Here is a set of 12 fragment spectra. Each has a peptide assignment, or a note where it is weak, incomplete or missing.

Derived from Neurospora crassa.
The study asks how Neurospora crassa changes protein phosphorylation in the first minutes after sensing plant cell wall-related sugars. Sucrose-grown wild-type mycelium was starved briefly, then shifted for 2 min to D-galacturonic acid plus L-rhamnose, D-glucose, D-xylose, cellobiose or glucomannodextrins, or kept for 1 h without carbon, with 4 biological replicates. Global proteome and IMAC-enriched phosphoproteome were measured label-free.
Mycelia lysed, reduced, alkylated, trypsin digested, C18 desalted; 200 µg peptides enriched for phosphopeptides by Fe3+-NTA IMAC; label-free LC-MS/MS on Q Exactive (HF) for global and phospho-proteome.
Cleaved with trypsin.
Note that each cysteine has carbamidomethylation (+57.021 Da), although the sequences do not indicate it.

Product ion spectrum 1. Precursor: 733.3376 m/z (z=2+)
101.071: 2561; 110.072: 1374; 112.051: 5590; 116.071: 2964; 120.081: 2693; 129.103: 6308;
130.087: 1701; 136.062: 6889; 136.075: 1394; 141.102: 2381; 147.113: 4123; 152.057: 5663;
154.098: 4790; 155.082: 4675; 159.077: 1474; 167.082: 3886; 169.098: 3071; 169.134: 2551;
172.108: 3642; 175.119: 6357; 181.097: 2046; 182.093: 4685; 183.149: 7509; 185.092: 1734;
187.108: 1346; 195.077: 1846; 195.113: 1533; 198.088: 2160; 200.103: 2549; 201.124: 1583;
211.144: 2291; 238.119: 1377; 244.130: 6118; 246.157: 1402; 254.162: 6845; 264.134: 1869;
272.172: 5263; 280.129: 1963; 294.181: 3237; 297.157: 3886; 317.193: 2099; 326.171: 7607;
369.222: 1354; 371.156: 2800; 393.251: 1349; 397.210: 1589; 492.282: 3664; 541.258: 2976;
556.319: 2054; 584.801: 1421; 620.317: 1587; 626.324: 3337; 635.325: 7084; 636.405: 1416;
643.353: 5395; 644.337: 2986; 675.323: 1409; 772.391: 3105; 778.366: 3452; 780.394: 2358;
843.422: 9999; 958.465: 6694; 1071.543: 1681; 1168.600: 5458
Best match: QAPLDAESGS[Phospho]IAAR (0.80); else QAPLDAES[Phospho]GSIAAR (0.20)
The site of the modification is ambiguous.
Protein's organism: Neurospora crassa
What each peak is, taking the likeliest candidate: 175.119 y_1, 246.157 y_2, 317.193 y_3, 200.103 b_2, 297.157 b_3, 556.319 y_6-H3PO4, 643.353 y_7-H3PO4, 772.391 y_8-H3PO4, 958.465 y_10-H3PO4, 1071.543 y_11-H3PO4, 1168.600 y_12-H3PO4, 584.801 y_12-H3PO4++, 620.317 y_13-H3PO4++, 182.093 b_2-H2O, 280.129 b_3-NH3, 101.071 a_1, 172.108 a_2, 326.171 internal-PLD, 397.210 internal-APLD

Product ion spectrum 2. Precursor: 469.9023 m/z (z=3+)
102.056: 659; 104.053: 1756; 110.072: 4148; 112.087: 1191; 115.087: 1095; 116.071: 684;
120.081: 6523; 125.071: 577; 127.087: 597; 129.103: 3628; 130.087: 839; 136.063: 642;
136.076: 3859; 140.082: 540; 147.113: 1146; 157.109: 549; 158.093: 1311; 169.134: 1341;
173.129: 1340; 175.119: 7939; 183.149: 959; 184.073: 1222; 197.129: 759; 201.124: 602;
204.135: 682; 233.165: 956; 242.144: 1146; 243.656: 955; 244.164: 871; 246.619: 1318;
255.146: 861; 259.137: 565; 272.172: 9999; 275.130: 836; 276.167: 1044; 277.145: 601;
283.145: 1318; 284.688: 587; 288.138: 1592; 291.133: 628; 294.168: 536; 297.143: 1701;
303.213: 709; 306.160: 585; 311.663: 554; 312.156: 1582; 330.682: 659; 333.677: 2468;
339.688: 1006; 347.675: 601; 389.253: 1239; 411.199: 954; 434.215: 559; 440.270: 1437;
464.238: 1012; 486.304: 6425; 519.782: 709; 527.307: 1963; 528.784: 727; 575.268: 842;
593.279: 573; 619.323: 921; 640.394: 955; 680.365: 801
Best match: RRST[Phospho]LMPVDPR (0.55); else RRS[Phospho]TLMPVDPR (0.40)
The site of the modification is ambiguous.
Protein's organism: Neurospora crassa
What each peak is, taking the likeliest candidate: 175.119 y_1, 272.172 y_2, 157.109 b_2++, 291.133 b_4++, 347.675 b_5++, 158.093 y_1-NH3, 255.146 y_2-NH3, 242.144 b_4-H3PO4++, 519.782 b_9-H3PO4++, 312.156 internal-PVD, 104.053 immonium M, 112.087 immonium R-NH3

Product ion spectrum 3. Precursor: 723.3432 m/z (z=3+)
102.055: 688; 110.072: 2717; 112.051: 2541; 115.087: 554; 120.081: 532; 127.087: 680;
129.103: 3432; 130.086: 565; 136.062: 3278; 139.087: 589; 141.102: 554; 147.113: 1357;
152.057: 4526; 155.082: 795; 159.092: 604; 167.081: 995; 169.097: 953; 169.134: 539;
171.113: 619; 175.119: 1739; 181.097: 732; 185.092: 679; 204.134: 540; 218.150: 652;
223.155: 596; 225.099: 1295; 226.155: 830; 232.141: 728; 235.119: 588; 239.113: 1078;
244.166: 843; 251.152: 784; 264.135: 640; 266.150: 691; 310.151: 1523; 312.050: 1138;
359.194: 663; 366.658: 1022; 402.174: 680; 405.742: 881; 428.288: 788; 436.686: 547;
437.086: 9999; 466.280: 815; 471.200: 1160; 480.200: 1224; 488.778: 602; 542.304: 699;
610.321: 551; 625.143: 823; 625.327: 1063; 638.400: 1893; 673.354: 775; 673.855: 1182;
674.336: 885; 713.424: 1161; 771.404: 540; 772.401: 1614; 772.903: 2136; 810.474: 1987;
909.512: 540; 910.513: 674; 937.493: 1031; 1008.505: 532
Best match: HSPHASDAS[Phospho]SVTTPPTSPIAK (0.65); else HSPHASDASS[Phospho]VTTPPTSPIAK (0.15); else HSPHASDASSVTT[Phospho]PPTSPIAK (0.05)
The site of the modification is ambiguous.
Protein's organism: Neurospora crassa
What each peak is, taking the likeliest candidate: 147.113 y_1, 218.150 y_2, 428.288 y_4, 713.424 y_7, 810.474 y_8, 405.742 y_8++, 225.099 b_2, 366.658 b_7++, 402.174 b_8++, 129.103 y_1-H2O, 130.086 y_1-NH3, 674.336 y_13-H2O++, 436.686 b_9-H3PO4++, 480.200 b_10-H3PO4++, 110.072 immonium H

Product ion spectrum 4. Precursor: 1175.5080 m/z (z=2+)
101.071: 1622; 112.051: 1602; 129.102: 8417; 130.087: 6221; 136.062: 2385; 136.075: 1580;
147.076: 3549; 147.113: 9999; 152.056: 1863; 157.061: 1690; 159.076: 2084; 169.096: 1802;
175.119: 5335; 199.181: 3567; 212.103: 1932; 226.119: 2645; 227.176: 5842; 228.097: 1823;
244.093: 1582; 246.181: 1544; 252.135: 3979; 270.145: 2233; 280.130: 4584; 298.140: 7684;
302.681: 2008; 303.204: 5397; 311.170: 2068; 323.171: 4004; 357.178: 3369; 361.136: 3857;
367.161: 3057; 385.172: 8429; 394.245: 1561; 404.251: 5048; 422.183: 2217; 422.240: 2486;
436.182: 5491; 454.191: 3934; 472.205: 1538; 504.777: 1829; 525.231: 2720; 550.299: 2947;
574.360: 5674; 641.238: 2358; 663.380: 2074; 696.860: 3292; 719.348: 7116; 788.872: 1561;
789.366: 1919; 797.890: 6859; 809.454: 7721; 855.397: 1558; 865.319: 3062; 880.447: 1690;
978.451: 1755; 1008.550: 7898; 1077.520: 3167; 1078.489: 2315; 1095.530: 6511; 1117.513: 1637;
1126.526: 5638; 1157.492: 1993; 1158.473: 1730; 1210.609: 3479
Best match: [Gln->pyro-Glu]-QSVSSADSDS[Phospho]LSDYRDGLTGVK (0.80); else [Gln->pyro-Glu]-QSVSSADS[Phospho]DSLSDYRDGLTGVK (0.15)
The site of the modification is ambiguous.
Protein's organism: Neurospora crassa
What each peak is, taking the likeliest candidate: 147.113 y_1, 246.181 y_2, 303.204 y_3, 404.251 y_4, 574.360 y_6, 1008.550 y_9, 1210.609 y_11, 298.140 b_3, 385.172 b_4, 472.205 b_5, 129.102 y_1-H2O, 130.087 y_1-NH3, 696.860 y_13-H3PO4++, 797.890 y_15-H3PO4++, 855.397 y_16-H3PO4++, 280.130 b_3-H2O, 367.161 b_4-H2O, 454.191 b_5-H2O, 525.231 b_6-H2O, 641.238 b_7-NH3, 270.145 a_3, 357.178 a_4, 1126.526 parent-H3PO4++, 159.076 internal-SA, 361.136 internal-SSAD, 101.071 immonium Q, 136.075 immonium Y

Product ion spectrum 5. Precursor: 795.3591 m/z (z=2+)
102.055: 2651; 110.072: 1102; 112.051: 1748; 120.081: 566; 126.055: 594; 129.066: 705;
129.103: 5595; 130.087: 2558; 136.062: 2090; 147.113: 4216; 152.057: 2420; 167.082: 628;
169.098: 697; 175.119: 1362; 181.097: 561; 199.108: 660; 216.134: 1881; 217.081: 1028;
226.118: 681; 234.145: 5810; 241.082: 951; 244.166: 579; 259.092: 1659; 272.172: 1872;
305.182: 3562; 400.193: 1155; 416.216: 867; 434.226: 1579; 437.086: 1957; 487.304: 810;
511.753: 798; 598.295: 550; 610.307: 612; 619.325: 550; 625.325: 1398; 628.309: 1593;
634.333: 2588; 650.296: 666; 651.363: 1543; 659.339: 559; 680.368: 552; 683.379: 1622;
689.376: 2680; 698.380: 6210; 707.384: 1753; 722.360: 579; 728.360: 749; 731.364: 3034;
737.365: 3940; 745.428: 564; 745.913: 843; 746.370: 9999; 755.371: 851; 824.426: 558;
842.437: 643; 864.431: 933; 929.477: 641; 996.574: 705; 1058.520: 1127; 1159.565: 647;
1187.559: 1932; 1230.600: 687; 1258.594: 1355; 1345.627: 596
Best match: SSS[Phospho]RIDLTSEEASK (0.70); else S[Phospho]SSRIDLTSEEASK (0.20); else SS[Phospho]SRIDLTSEEASK (0.10)
The site of the modification is ambiguous.
Protein's organism: Neurospora crassa
What each peak is, taking the likeliest candidate: 147.113 y_1, 234.145 y_2, 305.182 y_3, 434.226 y_4, 650.296 y_6, 864.431 y_8, 129.103 y_1-H2O, 130.087 y_1-NH3, 216.134 y_2-H2O, 416.216 y_4-H2O, 659.339 y_12-H3PO4++, 400.193 b_4-H3PO4, 628.309 b_6-H3PO4, 842.437 b_8-H3PO4, 929.477 b_9-H3PO4, 1058.520 b_10-H3PO4, 1187.559 b_11-H3PO4, 1258.594 b_12-H3PO4, 1345.627 b_13-H3PO4, 746.370 parent-H3PO4++, 102.055 immonium E

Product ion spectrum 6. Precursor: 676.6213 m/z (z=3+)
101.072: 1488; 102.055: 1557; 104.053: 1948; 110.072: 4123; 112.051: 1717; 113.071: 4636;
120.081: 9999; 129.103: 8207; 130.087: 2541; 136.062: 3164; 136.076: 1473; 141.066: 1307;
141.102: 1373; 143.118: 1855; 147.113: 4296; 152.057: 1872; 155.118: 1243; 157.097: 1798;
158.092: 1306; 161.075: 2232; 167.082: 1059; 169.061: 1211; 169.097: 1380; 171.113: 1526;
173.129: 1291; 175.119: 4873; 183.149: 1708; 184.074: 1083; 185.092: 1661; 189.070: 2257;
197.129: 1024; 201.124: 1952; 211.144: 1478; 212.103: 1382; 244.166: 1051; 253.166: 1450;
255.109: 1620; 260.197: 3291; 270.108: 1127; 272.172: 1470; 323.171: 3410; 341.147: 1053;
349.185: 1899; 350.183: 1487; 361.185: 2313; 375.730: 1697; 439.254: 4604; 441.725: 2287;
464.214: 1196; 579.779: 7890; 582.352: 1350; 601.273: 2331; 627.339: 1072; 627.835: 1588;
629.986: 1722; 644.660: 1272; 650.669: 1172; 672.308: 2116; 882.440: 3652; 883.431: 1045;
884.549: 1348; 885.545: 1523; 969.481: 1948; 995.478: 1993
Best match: GMAS[Phospho]AESLTMSPLAHDSSR (0.40); else GMASAES[Phospho]LTMSPLAHDSSR (0.25); else GMASAESLT[Phospho]MSPLAHDSSR (0.20)
The site of the modification is ambiguous.
Protein's organism: Neurospora crassa
What each peak is, taking the likeliest candidate: 175.119 y_1, 349.185 y_3, 464.214 y_4, 601.273 y_5, 672.308 y_6, 882.440 y_8, 441.725 y_8++, 969.481 y_9, 189.070 b_2, 158.092 y_1-NH3, 161.075 a_2, 102.055 immonium E, 104.053 immonium M, 110.072 immonium H

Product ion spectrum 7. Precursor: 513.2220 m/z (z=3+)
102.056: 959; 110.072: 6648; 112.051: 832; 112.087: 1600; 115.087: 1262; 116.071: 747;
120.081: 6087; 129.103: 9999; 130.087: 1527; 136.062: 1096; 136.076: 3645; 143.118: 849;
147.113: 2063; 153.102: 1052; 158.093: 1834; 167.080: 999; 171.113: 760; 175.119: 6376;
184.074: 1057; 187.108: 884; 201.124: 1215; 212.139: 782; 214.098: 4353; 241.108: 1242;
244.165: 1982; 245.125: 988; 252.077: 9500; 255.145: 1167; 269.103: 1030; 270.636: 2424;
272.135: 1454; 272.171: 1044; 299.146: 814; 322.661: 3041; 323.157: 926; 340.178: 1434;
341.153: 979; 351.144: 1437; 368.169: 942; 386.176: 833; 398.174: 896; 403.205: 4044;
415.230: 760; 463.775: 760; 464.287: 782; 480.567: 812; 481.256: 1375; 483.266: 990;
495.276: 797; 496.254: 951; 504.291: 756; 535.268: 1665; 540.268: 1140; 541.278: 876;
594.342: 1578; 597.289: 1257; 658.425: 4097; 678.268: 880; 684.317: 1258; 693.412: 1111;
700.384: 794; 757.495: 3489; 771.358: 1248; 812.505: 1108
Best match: RDS[Phospho]GLSASSGHGGNR (0.60); else RDSGLS[Phospho]ASSGHGGNR (0.35)
The site of the modification is ambiguous.
Protein's organism: Neurospora crassa
What each peak is, taking the likeliest candidate: 175.119 y_1, 403.205 y_4, 540.268 y_5, 270.636 y_5++, 597.289 y_6, 299.146 y_6++, 684.317 y_7, 386.176 y_8++, 272.135 b_2, 158.093 y_1-NH3, 341.153 b_3-H3PO4, 398.174 b_4-H3PO4, 678.268 b_6-H2O, 480.567 parent-H3PO4+++, 110.072 immonium H, 112.087 immonium R-NH3

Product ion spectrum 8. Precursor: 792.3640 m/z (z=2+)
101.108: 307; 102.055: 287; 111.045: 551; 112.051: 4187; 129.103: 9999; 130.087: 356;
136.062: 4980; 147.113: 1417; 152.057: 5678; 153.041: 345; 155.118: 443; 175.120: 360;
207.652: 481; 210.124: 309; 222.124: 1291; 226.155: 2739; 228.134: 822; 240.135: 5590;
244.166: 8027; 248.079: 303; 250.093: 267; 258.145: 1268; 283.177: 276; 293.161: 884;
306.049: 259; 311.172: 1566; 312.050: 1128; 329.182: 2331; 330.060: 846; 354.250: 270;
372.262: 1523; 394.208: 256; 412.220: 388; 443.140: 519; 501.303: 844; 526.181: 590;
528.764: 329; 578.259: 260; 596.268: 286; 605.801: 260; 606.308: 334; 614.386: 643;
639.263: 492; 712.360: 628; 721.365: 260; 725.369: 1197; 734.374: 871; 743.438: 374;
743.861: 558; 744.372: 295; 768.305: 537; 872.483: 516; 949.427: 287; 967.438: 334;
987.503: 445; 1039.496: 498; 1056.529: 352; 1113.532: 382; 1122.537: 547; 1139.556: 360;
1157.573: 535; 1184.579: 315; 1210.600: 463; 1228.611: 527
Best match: EKATS[Phospho]DEEIEKPK (0.90); else EKAT[Phospho]SDEEIEKPK (0.05)
The site of the modification is ambiguous.
Molecular formula: C63H107N16O29P
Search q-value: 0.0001
Protein's organism: Neurospora crassa
What each peak is, taking the likeliest candidate: 147.113 y_1, 244.166 y_2, 372.262 y_3, 501.303 y_4, 614.386 y_5, 743.438 y_6, 872.483 y_7, 987.503 y_8, 258.145 b_2, 329.182 b_3, 129.103 y_1-H2O, 130.087 y_1-NH3, 226.155 y_2-H2O, 354.250 y_3-H2O, 1056.529 y_9-H3PO4, 528.764 y_9-H3PO4++, 1157.573 y_10-H3PO4, 1228.611 y_11-H3PO4, 240.135 b_2-H2O, 311.172 b_3-H2O, 412.220 b_4-H2O, 102.055 a_1, 101.108 immonium K

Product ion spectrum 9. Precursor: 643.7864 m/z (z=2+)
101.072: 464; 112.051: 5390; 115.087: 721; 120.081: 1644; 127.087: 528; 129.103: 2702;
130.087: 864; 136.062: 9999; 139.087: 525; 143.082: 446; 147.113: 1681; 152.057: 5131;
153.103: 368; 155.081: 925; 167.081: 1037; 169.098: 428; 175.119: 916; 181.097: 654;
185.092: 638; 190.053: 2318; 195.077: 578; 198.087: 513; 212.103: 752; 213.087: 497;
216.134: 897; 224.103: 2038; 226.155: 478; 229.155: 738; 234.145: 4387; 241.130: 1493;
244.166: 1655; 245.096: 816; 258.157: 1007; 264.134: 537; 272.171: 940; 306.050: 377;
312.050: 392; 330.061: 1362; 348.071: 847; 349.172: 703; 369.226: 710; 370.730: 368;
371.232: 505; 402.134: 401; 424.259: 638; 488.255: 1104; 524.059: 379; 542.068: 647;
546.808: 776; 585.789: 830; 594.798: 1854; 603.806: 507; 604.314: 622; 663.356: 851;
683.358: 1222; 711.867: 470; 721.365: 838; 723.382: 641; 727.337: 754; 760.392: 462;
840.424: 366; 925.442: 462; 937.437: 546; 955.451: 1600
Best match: TRPS[Phospho]SSEIDSK (0.50); else TRPSSS[Phospho]EIDSK (0.25); else TRPSS[Phospho]SEIDSK (0.20)
The site of the modification is ambiguous.
Protein's organism: Neurospora crassa
What each peak is, taking the likeliest candidate: 147.113 y_1, 234.145 y_2, 349.172 y_3, 258.157 b_2, 129.103 y_1-H2O, 130.087 y_1-NH3, 216.134 y_2-H2O, 241.130 b_2-NH3, 727.337 b_7-H3PO4, 840.424 b_8-H3PO4, 955.451 b_9-H3PO4, 594.798 parent-H3PO4++

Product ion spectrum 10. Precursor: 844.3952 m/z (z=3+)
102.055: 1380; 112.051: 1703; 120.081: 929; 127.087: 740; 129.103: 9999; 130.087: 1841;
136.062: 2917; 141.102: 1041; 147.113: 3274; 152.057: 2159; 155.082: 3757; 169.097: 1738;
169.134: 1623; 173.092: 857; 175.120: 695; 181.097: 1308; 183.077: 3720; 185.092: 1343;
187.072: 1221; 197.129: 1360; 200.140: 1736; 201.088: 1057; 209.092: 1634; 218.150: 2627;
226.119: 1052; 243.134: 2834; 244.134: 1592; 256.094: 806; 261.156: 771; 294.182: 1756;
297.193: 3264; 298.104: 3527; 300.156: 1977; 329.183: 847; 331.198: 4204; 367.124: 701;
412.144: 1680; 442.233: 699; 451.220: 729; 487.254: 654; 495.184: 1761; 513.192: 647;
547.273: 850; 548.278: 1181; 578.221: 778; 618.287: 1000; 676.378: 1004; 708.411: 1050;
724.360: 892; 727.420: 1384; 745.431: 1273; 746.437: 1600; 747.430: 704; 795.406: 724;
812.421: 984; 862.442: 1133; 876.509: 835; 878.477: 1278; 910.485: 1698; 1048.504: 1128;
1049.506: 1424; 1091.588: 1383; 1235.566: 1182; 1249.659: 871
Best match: [Acetyl]-S[Phospho]ADNTTPVTTTAGGEKPAHLEPSK (0.85)
Molecular formula: C103H168N29O43P
Protein's organism: Neurospora crassa
What each peak is: 147.113 y_1, 331.198 y_3, 878.477 y_8, 1249.659 y_12, 812.421 y_16++, 910.485 y_18++, 129.103 y_1-H2O, 130.087 y_1-NH3, 442.233 y_4-H2O, 183.077 b_2-H3PO4, 298.104 b_3-H3PO4, 412.144 b_4-H3PO4, 513.192 b_5-H3PO4, 297.193 internal-KPA, 300.156 internal-TTP, 102.055 immonium E

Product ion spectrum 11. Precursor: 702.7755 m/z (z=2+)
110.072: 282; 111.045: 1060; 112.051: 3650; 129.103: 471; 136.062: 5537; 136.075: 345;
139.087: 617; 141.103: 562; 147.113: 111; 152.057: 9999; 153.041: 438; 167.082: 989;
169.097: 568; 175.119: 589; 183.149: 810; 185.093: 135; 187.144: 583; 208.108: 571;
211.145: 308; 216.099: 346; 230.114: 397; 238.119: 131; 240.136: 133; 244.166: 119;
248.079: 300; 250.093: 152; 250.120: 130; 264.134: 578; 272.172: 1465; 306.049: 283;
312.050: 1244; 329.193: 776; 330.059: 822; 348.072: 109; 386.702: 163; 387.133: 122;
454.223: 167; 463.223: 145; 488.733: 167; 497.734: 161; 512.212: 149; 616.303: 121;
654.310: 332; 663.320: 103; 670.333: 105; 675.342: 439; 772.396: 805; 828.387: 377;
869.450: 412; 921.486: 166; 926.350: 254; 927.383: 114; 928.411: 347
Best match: TIS[Phospho]PPDSTSS[Phospho]PR (0.40); else T[Phospho]ISPPDSTSS[Phospho]PR (0.25); else TIS[Phospho]PPDS[Phospho]TSSPR (0.05); else TIS[Phospho]PPDSTS[Phospho]SPR (0.05)
The site of the modification is ambiguous.
What each peak is, taking the likeliest candidate: 175.119 y_1, 272.172 y_2, 926.350 y_8, 512.212 y_9++, 616.303 y_6-H3PO4, 828.387 y_8-H3PO4, 463.223 y_9-H3PO4++, 187.144 a_2

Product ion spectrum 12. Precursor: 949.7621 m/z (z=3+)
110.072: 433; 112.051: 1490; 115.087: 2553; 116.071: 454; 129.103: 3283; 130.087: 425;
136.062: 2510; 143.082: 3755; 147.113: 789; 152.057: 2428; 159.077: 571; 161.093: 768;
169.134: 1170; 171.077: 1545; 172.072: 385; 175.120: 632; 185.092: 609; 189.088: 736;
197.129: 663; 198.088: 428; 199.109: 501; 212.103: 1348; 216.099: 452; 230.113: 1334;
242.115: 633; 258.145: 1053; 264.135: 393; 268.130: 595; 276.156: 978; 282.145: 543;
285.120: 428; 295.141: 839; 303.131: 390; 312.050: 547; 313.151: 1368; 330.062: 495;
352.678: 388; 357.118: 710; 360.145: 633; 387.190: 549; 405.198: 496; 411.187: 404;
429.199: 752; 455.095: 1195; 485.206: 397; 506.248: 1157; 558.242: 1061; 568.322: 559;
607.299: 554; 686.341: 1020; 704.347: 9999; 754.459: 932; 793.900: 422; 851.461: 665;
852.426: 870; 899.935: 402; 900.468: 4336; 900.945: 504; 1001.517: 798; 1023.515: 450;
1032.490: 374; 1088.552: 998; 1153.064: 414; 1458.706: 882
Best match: AASTNGSDSSATLKAST[Phospho]ESTPVPTTEEK (0.50); else AASTNGSDSSATLKAS[Phospho]TESTPVPTTEEK (0.45)
The site of the modification is ambiguous.
Protein's organism: Neurospora crassa
What each peak is, taking the likeliest candidate: 147.113 y_1, 276.156 y_2, 405.198 y_3, 506.248 y_4, 607.299 y_5, 704.347 y_6, 352.678 y_6++, 900.468 y_8, 1001.517 y_9, 1088.552 y_10, 143.082 b_2, 230.113 b_3, 129.103 y_1-H2O, 130.087 y_1-NH3, 258.145 y_2-H2O, 387.190 y_3-H2O, 686.341 y_6-H2O, 1458.706 y_14-H3PO4, 793.900 y_15-H3PO4++, 1023.515 y_20-H3PO4++, 1153.064 y_23-H3PO4++, 212.103 b_3-H2O, 313.151 b_4-H2O, 115.087 a_2, 159.077 internal-AS, 161.093 internal-ST-CO, 169.134 internal-PV-CO, 171.077 internal-ST-H2O, 172.072 internal-NG, 189.088 internal-ST, 197.129 internal-PV, 198.088 internal-TN-H2O, 199.109 internal-TP, 216.099 internal-TN, 285.120 internal-STN-H2O, 303.131 internal-STN, 429.199 internal-PTTE, 558.242 internal-PTTEE